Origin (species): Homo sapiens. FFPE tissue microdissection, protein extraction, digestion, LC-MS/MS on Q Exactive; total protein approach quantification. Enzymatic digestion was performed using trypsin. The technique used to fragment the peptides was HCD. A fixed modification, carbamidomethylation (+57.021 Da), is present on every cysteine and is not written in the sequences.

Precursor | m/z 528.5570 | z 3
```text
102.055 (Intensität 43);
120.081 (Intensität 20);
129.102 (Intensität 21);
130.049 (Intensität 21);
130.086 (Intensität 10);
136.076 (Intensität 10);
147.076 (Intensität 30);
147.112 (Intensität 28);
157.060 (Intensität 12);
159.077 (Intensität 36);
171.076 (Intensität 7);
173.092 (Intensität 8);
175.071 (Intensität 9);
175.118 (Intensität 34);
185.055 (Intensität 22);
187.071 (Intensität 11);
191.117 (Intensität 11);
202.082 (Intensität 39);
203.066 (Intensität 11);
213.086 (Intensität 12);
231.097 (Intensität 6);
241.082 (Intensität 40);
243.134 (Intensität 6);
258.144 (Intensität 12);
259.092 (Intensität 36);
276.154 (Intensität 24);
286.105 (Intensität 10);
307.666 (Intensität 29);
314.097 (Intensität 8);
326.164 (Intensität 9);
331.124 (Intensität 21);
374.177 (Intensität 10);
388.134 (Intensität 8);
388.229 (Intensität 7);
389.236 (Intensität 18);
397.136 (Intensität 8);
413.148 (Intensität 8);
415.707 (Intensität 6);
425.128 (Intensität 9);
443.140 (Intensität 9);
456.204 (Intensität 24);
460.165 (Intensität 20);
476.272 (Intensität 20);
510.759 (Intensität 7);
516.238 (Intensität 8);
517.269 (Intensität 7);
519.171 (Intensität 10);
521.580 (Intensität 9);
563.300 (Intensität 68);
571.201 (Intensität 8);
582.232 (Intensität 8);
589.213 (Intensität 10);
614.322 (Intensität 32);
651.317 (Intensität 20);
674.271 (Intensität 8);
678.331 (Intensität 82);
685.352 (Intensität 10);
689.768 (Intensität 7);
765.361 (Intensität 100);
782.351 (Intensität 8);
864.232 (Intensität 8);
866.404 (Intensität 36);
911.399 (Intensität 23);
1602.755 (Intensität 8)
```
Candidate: SNEEEETSDSSLEK
Certainty: 99%
Elemental formula: C61H98N16O33
Explained intensity: 64%
Species: Homo sapiens
Measured neutral mass: 1582.649 Da
Order taken from the database: S1-N2
Assigned peaks:
- imm. E, 102.055
- y1-18, 129.102
- y1-17, 130.086
- int. SS-28, 147.076
- y1, 147.112
- int. SS-18, 157.060
- int. SS, 175.071
- b2-17, 185.055
- b2, 202.082
- int. SD, 203.066
- int. ET-18, 213.086
- int. ET, 231.097
- int. EE-18, 241.082
- int. LE, 243.134
- y2-18, 258.144
- int. EE, 259.092
- y2, 276.154
- b3-17, 314.097
- b3, 331.124
- y7-18^2, 374.177
- int. EEE, 388.134
- y3, 389.236
- b4-17, 443.140
- b4, 460.165
- y4, 476.272
- y5, 563.300
- b5-18, 571.201
- b5, 589.213
- y6, 678.331
- y7, 765.361
- y8, 866.404